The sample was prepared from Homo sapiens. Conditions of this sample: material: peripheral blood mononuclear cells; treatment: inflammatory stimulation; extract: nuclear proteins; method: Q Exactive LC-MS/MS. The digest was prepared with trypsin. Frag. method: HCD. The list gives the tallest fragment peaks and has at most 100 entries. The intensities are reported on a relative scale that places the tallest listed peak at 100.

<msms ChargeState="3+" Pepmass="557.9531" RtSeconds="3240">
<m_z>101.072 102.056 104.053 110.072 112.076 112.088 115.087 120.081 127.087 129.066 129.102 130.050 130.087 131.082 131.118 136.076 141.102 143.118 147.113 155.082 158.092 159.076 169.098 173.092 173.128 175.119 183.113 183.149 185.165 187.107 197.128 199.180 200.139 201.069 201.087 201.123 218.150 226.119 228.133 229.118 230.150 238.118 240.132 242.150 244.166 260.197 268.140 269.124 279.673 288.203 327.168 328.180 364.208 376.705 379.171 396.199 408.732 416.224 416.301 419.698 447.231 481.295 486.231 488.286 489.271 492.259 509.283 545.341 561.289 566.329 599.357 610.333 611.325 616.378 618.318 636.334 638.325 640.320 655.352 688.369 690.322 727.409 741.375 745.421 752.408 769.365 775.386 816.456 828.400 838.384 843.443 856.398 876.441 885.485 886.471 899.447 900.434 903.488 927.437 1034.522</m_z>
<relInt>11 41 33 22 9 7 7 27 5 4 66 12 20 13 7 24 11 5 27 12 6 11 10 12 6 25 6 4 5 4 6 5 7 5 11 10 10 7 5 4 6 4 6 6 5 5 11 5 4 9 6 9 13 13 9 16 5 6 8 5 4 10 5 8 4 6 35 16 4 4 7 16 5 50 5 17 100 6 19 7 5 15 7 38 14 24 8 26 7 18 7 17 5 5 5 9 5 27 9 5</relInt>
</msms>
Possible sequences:
1. (-17.03)-QRQLEMSAEAERLK	0.99
Mods: cyclisation to pyroglutamate on the N-terminus | Protein match: Plectin (PLEC, Q15149) | Precursor neutral mass: 1670.837 Da
Fragment matches: 638.325 is b5, 129.102 is y1-H2O, 616.378 is y5, 102.056 is immonium E, 745.421 is y6, 509.283 is b4, 104.053 is immonium M, 147.113 is y1, 903.488 is y8, 816.456 is y7, 769.365 is b6, 130.087 is y1-NH3, 838.384 is b7-H2O, 856.398 is b7, 610.333 is a5, 396.199 is b3, 545.341 is y4, 727.409 is y6-H2O, 364.208 is y6-H2O 2+, 131.082 is SA-CO internal, 173.092 is AE-CO internal, 201.087 is AE internal, 268.140 is b2, 101.072 is immonium Q, 159.076 is SA internal, 379.171 is b3-NH3, 927.437 is b8, 416.301 is y3, 200.139 is y3-NH3 2+, 828.400 is a7, 112.088 is immonium R-NH3, 741.375 is a6, 599.357 is y5-NH3, 492.259 is b4-NH3, 242.150 is QL internal, 1034.522 is y9, 886.471 is y8-NH3, 486.231 is EAER internal, 408.732 is y7 2+, 419.698 is b7-H2O 2+, 260.197 is y2, 885.485 is y8-H2O